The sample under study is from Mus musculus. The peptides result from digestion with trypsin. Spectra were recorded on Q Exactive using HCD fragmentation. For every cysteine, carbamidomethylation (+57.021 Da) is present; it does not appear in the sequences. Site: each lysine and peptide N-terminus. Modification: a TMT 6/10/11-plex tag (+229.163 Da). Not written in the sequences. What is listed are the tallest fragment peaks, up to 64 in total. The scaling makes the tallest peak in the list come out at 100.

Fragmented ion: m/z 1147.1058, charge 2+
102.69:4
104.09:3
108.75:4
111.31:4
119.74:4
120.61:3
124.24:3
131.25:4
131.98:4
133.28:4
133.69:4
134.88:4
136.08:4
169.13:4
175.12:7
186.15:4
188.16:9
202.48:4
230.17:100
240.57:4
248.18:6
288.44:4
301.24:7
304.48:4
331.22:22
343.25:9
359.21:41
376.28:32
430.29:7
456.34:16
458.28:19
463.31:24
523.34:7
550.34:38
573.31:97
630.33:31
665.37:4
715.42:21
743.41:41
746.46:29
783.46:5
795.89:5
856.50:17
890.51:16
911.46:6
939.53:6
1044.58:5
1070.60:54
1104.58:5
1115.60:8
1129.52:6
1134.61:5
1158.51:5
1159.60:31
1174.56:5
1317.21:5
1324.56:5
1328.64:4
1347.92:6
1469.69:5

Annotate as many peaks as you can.
376.28 [y1 +K], 463.31 [y2 +S], 550.34 [y3 +S], 746.46 [y5 +PV], 890.51 [y7 +GS], 1134.61 [y9 +PM[+15.9949]], 359.21 [b1 +E], 458.28 [b2 +V], 573.31 [b3 +D], 630.33 [b4 +G], 743.41 [b5 +L], 856.50 [b6 +L], 1044.58 [b8 +TS], 1159.60 [b9 +D], 1070.60 [y9-CH4SO], 939.53 [b7-H2O], 331.22 [a1], 430.29 [a2], 715.42 [a5], 230.17 [tag ion]

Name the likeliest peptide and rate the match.
EVDGLLTSDPM[+15.9949]GSPVSSK (prob. 99%)